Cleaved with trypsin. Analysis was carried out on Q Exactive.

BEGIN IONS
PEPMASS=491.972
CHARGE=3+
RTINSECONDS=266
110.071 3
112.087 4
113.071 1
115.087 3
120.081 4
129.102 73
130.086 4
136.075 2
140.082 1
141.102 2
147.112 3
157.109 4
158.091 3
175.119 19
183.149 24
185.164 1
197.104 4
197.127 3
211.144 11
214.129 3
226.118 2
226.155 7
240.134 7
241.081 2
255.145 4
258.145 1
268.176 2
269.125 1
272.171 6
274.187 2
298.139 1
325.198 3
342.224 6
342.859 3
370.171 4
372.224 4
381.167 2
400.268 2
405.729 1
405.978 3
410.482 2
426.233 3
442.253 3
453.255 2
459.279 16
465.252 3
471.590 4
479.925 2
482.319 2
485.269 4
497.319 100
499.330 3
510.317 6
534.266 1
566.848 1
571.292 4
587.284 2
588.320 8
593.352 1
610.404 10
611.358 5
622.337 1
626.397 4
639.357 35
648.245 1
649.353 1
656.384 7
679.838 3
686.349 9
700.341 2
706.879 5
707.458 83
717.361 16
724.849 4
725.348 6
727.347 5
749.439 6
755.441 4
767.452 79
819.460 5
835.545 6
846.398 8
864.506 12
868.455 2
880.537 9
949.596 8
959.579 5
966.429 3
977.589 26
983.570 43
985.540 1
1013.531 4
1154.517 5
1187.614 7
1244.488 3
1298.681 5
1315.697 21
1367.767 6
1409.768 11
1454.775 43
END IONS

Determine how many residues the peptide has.
Residue count: 13.

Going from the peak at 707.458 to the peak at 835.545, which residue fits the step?
Subtraction gives 128.087, which matches the residue mass of lysine (K) (128.095).

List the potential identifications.
GRKPAEKPLPKPR
Confidence: confident, 99%

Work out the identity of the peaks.
R-NH3 immonium: 112.09
y1-H2O: 157.11
y1-NH3: 158.09
y1: 175.12
internal PL-CO: 183.15
b2-NH3: 197.10
internal PL: 211.14
b2: 214.13
internal KP: 226.16
internal EK-H2O: 240.13
y2-NH3: 255.15
internal EK: 258.15
y2: 272.17
internal PAE: 298.14
b3-NH3: 325.20
b3: 342.22
y3: 400.27
internal KPAE: 426.23
a5: 482.32
y4: 497.32
b5: 510.32
y10^2+: 566.85
b11-NH3^2+: 593.35
y5: 610.40
a6: 611.36
b6-NH3: 622.34
b6: 639.36
y6: 707.46
b7-H2O: 749.44
b7: 767.45
y7: 835.55
b8: 864.51
a9: 949.60
b9-H2O: 959.58
b9: 977.59